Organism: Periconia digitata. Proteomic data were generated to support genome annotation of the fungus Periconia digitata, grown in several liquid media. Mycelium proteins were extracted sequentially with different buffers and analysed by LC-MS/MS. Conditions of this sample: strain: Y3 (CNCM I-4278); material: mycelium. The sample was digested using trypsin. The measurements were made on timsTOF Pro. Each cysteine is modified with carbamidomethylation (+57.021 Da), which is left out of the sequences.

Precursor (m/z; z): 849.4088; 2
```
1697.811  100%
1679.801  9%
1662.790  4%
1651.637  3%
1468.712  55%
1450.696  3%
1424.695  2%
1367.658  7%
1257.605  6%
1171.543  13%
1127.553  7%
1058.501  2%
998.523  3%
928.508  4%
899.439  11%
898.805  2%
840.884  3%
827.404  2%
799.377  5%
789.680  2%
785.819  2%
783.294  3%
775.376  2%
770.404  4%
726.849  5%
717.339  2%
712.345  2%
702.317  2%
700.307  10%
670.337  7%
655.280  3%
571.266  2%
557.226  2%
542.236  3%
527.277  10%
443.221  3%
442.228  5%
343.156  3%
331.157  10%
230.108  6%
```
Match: VENVEEVKEDPVTPN
Confidence: 99%
Modified residues: none; Molecular formula: C72H116N18O29; Mass error: -7.4 ppm; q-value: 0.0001; Taxon: Periconia digitata; Precursor neutral mass: 1696.803 Da; Termini: one end was not made by the enzyme
Fragment assignments:
- y2, 230.108
- y3, 331.157
- b3, 343.156
- b4, 442.228
- y5, 527.277
- b5, 571.266
- b6, 700.307
- y13-NH3(2+), 726.849
- b7, 799.377
- prec-NH3(2+), 840.884
- y8, 899.439
- y9, 998.523
- y10, 1127.553
- b10, 1171.543
- b12, 1367.658
- b13-H2O, 1450.696
- b13, 1468.712
- prec, 1697.811